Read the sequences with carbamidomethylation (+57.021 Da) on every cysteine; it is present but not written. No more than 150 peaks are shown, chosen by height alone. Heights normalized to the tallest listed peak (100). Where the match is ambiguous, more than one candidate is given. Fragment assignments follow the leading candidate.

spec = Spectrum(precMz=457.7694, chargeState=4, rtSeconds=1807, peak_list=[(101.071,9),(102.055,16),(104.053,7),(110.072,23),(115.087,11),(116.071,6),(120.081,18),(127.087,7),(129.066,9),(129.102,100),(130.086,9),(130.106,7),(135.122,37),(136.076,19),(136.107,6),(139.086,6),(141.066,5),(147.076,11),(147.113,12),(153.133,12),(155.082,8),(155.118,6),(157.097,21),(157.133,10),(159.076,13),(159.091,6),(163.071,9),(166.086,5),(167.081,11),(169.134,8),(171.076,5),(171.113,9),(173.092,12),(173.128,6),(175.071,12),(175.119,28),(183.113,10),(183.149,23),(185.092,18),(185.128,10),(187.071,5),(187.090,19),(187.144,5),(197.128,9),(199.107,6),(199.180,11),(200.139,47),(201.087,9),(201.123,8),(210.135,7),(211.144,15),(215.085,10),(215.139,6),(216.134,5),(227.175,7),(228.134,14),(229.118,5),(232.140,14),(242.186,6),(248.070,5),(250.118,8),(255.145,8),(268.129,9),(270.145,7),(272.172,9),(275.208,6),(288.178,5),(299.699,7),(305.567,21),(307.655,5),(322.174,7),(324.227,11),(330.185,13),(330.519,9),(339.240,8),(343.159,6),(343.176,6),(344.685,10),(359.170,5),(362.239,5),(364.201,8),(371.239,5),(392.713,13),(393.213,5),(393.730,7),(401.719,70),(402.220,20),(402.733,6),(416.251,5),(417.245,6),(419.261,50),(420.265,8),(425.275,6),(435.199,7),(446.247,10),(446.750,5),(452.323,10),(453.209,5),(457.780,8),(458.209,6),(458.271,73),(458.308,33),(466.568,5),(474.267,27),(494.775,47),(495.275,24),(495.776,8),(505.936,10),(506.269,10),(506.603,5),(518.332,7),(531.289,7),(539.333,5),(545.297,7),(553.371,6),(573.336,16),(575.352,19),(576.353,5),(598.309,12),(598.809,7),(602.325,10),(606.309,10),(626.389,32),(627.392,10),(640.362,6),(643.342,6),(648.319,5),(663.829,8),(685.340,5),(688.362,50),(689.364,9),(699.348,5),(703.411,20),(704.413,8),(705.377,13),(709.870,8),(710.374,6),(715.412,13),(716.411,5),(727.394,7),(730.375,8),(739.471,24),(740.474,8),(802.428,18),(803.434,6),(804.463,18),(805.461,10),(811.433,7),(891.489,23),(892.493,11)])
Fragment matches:
* 129.102 = y(1)-H2O
* 130.086 = y(1)-NH3
* 130.106 = y(1)-H2O iso1
* 147.076 = a(2)
* 147.113 = y(1)
* 175.071 = b(2)
* 210.135 = y(4)++
* 216.134 = y(7)+++
* 228.134 = AGV internal
* 270.145 = b(3)-H2O
* 275.208 = y(2)
* 288.178 = y(6)++
* 324.227 = PIL internal
* 330.185 = y(11)+++
* 330.519 = y(11)+++ iso1
* 339.240 = LKP internal
* 343.159 = PSTG internal
* 362.239 = y(3)
* 393.730 = y(9)-H2O++
* 402.733 = y(9)++
* 416.251 = b(4)
* 419.261 = y(4)
* 420.265 = y(4) iso1
* 425.275 = PILT internal
* 446.247 = y(10)++
* 446.750 = y(10)++ iso1
* 452.323 = LKPI internal
* 494.775 = y(11)++
* 495.275 = y(11)++ iso1
* 495.776 = y(11)++ iso2
* 518.332 = y(5)
* 545.297 = y(12)++
* 575.352 = y(6)
* 576.353 = y(6) iso1
* 626.389 = b(6)
* 627.392 = b(6) iso1
* 703.411 = y(8)
* 704.413 = y(8) iso1
* 739.471 = b(7)
* 740.474 = b(7) iso1
* 804.463 = y(9)
* 805.461 = y(9) iso1
* 891.489 = y(10)
* 892.493 = y(10) iso1
Candidate: SSLKPILTPSTGAGVGSKK, 99%
Modifications: none; Molecular formula: C80H142N22O26; Monoisotopic mass: 1827.0466 Da; Mass error: +1.1 ppm; Intensity explained: 33%; Bond coverage: 15 of 18; Organism: Mus musculus; Order taken from the database: L3-K4, P5-I6

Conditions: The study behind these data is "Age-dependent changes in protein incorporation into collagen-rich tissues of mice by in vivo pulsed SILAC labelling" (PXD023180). Biological source: Mus musculus. Recorded for this sample: treatment: pulsed SILAC heavy lysine diet. Protein digestion was performed with trypsin. Peptides were fragmented with HCD.